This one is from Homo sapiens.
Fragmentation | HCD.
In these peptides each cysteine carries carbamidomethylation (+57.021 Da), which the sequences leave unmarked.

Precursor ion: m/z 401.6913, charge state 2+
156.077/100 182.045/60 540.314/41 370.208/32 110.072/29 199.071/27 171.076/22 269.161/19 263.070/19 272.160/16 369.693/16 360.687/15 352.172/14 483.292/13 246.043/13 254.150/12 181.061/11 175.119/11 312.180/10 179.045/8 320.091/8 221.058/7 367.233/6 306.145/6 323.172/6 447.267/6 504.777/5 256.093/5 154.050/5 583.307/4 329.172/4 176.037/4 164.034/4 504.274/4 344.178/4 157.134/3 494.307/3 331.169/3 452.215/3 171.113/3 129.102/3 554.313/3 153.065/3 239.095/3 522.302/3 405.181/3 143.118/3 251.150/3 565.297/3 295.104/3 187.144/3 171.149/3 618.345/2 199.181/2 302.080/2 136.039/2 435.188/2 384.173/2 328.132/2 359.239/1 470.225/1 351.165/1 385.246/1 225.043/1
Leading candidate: DM[Oxidation]GITLH, very high
PTMs: oxidation on M2 | Molecular formula: C33H55N9O12S | Precursor mass error: -1.3 ppm | Explained intensity: 58% | Neutral mass: 801.368 Da
Interpreted peaks:
156.077/100 [y1] 182.045/60 [?] 540.314/41 [y5] 370.208/32 [y3] 110.072/29 [immonium H] 199.071/27 [b2-CH4SO] 171.076/22 [?] 269.161/19 [y2] 263.070/19 [b2] 272.160/16 [GIT internal] 369.693/16 [precursor-CH4SO²⁺] 360.687/15 [?] 352.172/14 [?] 483.292/13 [y4] 246.043/13 [?] 254.150/12 [GIT-H2O internal] 181.061/11 [?] 175.119/11 [?] 312.180/10 [y6-CH4SO²⁺] 179.045/8 [?] 320.091/8 [b3] 221.058/7 [?] 367.233/6 [?] 306.145/6 [?] 323.172/6 [?] 447.267/6 [?] 504.777/5 [?] 256.093/5 [b3-CH4SO] 154.050/5 [?] 583.307/4 [b6-CH4SO] 329.172/4 [?] 176.037/4 [?] 164.034/4 [?] 504.274/4 [?] 344.178/4 [y6²⁺] 157.134/3 [?] 494.307/3 [?] 331.169/3 [?] 452.215/3 [?] 171.113/3 [GI internal] 129.102/3 [?] 554.313/3 [?] 153.065/3 [?] 239.095/3 [?] 522.302/3 [y5-H2O] 405.181/3 [?] 143.118/3 [GI-CO internal] 251.150/3 [y2-H2O] 565.297/3 [?] 295.104/3 [?] 187.144/3 [?] 171.149/3 [?] 618.345/2 [?] 199.181/2 [?] 302.080/2 [b3-H2O] 136.039/2 [?] 435.188/2 [?] 384.173/2 [?] 328.132/2 [?] 359.239/1 [?] 470.225/1 [b5-CH4SO] 351.165/1 [?] 385.246/1 [GITL internal] 225.043/1 [?]